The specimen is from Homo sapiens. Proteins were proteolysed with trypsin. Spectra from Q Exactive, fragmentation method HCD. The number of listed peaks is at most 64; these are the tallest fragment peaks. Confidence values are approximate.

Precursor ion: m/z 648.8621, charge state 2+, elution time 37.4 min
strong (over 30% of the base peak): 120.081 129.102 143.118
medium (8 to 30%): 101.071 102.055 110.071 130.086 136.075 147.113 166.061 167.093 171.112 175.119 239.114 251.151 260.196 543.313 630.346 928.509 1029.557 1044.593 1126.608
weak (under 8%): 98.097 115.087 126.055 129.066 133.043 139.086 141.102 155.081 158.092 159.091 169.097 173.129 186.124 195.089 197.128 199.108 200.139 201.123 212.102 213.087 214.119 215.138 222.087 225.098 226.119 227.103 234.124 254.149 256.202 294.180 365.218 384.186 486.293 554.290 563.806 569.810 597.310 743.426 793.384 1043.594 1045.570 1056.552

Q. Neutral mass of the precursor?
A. 1295.710 Da, calculated as (m/z − 1.00728) × 2.

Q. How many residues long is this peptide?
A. 12 residues in total.

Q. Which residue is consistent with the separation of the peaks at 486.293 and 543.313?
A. Gap 57.020: glycine (G), residue mass 57.021.

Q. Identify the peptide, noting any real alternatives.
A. (cam)-LPTGQISGPEIK, 90%

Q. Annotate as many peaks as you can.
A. Imm-Q 101.071, Imm-E 102.055, y1-H2O 129.102, y1-NH3 130.086, a1 143.118, y1 147.113, b1 171.112, y2 260.196, internal-PTGQ 384.186, y4 486.293, y5 543.313, b5 554.290, y11++ 563.806, y6 630.346, y7 743.426, y9 928.509, y10 1029.557, y11 1126.608